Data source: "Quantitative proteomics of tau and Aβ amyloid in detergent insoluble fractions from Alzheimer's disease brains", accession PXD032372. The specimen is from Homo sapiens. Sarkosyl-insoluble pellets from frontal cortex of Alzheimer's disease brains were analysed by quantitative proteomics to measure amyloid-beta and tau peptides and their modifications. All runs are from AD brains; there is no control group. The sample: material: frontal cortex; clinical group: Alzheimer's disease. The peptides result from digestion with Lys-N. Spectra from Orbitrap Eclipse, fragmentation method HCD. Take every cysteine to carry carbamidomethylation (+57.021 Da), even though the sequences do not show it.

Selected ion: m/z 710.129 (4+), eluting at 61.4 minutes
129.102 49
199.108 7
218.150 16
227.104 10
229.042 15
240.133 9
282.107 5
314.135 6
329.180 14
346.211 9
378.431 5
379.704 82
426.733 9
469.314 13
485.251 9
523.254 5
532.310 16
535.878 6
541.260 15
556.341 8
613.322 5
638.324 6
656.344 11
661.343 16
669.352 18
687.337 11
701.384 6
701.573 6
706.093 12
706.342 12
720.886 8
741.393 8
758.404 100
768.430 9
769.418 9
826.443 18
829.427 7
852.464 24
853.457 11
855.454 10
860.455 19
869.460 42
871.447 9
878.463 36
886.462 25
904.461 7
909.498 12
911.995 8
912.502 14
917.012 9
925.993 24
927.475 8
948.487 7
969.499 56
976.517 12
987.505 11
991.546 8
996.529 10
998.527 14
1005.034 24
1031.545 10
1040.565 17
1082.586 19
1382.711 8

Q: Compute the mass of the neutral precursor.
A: By the relation M = (m/z − 1.00728) × 4, M is 2836.487 Da.

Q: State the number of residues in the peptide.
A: 28 residues long.

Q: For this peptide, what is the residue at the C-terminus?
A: The residue is alanine (A).

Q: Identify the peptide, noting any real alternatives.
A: KVQISPDSGGLPERSVSLTGAPESVQKA, probability 99%

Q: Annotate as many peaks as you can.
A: 758.40 [y(7)], 379.70 [y(7)²⁺], 969.50 [b(10)], 869.46 [b(17)²⁺], 878.46 [y(17)²⁺], 886.46 [y(9)], 925.99 [b(18)²⁺], 1005.03 [b(20)²⁺], 1082.59 [b(11)], 860.46 [b(17)-H2O²⁺], 669.35 [int. PESVQK], 1040.57 [b(21)²⁺], 218.15 [y(2)], 661.34 [y(6)], 532.31 [y(5)], 541.26 [int. PESVQ], 329.18 [y(3)-NH3], 469.31 [b(4)], 976.52 [b(19)²⁺], 987.51 [y(10)], 227.10 [int. PE], 855.45 [b(8)], 996.53 [b(20)-NH3²⁺], 1031.55 [b(21)-H2O²⁺], 917.01 [b(18)-H2O²⁺], 346.21 [y(3)], 768.43 [b(7)], 485.25 [b(10)²⁺], 769.42 [b(23)³⁺], 556.34 [b(5)], 199.11 [int. PE-CO], 829.43 [y(8)], 314.14 [int. PES]

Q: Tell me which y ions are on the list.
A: y2, y3, y5, y6, y7, y8, y9, y10 and y17.

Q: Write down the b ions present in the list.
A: b4, b5, b7, b8, b10, b11, b17, b18, b19, b20, b21 and b23.

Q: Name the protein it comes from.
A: Far upstream element-binding protein 2 (KHSRP, Q92945), residues 177 to 204.

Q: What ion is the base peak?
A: Peak m/z 758.404 -> y(7): the last 7 residues (PESVQKA), charge 1+.